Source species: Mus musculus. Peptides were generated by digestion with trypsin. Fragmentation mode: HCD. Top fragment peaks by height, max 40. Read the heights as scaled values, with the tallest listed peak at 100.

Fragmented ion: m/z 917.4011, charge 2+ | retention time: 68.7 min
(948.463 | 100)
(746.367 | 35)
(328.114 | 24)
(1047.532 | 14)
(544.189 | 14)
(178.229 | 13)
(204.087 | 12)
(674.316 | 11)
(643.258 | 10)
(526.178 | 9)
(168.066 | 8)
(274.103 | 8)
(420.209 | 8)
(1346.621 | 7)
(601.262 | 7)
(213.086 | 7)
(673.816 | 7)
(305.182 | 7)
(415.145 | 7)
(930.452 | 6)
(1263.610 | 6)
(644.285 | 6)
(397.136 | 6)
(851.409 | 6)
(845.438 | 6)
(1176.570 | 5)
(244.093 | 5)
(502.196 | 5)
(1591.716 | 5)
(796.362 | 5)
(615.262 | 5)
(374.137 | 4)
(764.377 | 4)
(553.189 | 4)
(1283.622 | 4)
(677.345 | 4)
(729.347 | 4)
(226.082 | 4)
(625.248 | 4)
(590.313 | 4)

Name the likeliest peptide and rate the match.
ENPDDSEVPSSSGIDSAK
Probability correct: 99%

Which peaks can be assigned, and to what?
- 948.463: y(10)
- 746.367: y(8)-H2O
- 328.114: internal PDD
- 1047.532: y(11)
- 544.189: internal PDDSE
- 643.258: internal PDDSEV
- 274.103: internal DSA
- 420.209: y(4)
- 213.086: internal PD
- 305.182: y(3)
- 415.145: internal PDDS
- 930.452: y(10)-H2O
- 1263.610: y(13)
- 851.409: y(9)
- 1176.570: y(12)
- 244.093: b(2)
- 764.377: y(8)
- 553.189: b(5)-H2O
- 677.345: y(7)
- 226.082: b(2)-H2O
- 590.313: y(6)

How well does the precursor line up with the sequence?
Using the theoretical m/z of 917.4029, one obtains an error of -1.9 ppm.